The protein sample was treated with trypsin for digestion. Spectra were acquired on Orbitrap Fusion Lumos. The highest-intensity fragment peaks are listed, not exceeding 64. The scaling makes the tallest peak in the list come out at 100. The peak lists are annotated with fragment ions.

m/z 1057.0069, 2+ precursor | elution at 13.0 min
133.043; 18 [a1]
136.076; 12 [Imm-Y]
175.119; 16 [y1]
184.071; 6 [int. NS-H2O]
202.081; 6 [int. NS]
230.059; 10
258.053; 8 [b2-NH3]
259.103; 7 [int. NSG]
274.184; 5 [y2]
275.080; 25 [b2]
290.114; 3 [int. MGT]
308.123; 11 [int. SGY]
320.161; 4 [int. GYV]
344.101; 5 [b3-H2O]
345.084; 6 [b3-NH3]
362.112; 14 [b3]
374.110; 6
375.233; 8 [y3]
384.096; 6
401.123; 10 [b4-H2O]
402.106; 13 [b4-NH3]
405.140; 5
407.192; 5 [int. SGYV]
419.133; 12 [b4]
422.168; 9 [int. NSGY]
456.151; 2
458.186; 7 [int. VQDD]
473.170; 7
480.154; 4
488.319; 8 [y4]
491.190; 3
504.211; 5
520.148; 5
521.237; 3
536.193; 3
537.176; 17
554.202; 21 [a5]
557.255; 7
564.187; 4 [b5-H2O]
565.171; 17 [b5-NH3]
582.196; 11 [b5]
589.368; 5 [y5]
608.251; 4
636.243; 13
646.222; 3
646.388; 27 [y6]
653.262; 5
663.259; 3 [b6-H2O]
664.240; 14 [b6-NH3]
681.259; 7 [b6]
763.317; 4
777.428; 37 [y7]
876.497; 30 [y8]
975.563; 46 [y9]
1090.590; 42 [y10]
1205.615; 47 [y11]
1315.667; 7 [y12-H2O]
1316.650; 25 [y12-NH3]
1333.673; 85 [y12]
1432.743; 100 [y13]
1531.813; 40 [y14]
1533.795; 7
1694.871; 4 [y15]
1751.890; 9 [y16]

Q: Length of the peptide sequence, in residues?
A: A total of 19 residues.

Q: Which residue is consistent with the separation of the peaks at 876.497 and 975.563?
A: The gap comes to 99.066. The residue that fits is valine (V), residue mass 99.068.

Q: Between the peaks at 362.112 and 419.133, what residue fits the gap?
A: The residue matching the gap of 57.021 is glycine (G), residue mass 57.021.

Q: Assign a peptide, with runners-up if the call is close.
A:
  C[Carbamidomethyl]NSGYVVQDDVVMGTLTVR: 0.99